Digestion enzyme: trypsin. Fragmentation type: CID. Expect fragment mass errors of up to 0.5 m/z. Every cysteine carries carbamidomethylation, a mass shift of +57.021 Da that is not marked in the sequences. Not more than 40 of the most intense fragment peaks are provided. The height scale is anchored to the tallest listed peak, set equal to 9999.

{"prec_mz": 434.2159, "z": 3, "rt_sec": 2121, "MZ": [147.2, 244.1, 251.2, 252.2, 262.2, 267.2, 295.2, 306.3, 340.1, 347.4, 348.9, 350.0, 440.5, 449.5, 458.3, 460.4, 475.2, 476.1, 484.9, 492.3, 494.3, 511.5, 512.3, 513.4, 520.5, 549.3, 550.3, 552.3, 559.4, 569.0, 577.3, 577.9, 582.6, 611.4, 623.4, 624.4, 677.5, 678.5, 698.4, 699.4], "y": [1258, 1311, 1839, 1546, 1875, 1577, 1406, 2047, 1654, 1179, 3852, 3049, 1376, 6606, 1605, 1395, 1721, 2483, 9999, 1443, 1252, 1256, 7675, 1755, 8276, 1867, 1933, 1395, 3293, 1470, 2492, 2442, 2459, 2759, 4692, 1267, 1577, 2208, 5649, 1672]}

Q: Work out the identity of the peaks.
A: 147.2 y1, 244.1 b2-H2O, 262.2 b2, 267.2 y2-NH3, 306.3 y5^2, 449.5 y8^2, 475.2 b5, 484.9 y9^2, 494.3 y4-H2O, 512.3 y4, 513.4 y4 iso1, 520.5 y10^2, 577.3 y11^2, 611.4 y5, 698.4 y6, 699.4 y6 iso1

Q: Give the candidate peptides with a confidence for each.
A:
1. M(ox)NAAAQSVDIHK	very strong, 99%